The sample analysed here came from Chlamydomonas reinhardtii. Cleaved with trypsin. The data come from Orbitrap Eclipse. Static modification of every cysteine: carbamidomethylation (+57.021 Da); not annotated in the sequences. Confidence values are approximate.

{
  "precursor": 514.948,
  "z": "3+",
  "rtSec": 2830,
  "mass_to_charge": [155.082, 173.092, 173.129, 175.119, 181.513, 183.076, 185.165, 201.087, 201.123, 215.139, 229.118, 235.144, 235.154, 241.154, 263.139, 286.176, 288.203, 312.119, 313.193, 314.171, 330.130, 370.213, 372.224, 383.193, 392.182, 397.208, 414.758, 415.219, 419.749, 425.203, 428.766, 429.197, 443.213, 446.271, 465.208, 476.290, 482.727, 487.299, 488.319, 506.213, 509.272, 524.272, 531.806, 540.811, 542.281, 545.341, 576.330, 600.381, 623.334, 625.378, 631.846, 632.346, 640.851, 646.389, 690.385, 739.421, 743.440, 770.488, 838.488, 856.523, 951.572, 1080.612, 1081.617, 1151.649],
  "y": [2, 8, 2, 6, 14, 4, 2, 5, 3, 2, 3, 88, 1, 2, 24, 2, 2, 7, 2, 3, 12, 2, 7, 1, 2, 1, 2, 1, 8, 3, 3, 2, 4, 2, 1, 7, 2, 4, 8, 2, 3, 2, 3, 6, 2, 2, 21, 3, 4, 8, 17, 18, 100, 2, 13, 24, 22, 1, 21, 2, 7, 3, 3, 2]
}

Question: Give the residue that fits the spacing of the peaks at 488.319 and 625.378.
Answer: It works out to 137.059, which fits histidine (H) (residue mass 137.059).

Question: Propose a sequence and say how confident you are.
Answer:
1. YVEAEIVNHSLLR | 0.99

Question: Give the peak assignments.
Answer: 173.092 is EA-28 internal | 173.129 is SL-28 internal | 175.119 is y1 | 183.076 is EA-18 internal | 201.087 is EA internal | 201.123 is SL internal | 229.118 is VE internal | 235.144 is a2 | 263.139 is b2 | 288.203 is y2 | 312.119 is EAE-18 internal | 313.193 is y5^2+ | 314.171 is AEI internal | 330.130 is EAE internal | 370.213 is y6^2+ | 392.182 is b3 | 419.749 is y7^2+ | 429.197 is VEAE internal | 443.213 is EAEI internal | 476.290 is y8^2+ | 488.319 is y4 | 509.272 is parent-17^3+ | 531.806 is y9-18^2+ | 540.811 is y9^2+ | 576.330 is y10^2+ | 625.378 is y5 | 631.846 is y11-18^2+ | 632.346 is y11-18^2+ 13C | 640.851 is y11^2+ | 690.385 is y12^2+ | 739.421 is y6 | 838.488 is y7 | 951.572 is y8 | 1080.612 is y9 | 1081.617 is y9 13C | 1151.649 is y10

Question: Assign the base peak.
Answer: The ion observed at m/z 640.851 is y11^2+. It represents the last 11 residues (EAEIVNHSLLR), charge 2+.

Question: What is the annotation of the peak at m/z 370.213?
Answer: That's y6^2+ at m/z 370.213, in other words the last 6 residues (NHSLLR), charge 2+.

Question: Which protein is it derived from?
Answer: Protein kinase domain-containing protein (CHLRE_03g209505v5, A0A2K3DZT9), residues 12 to 24.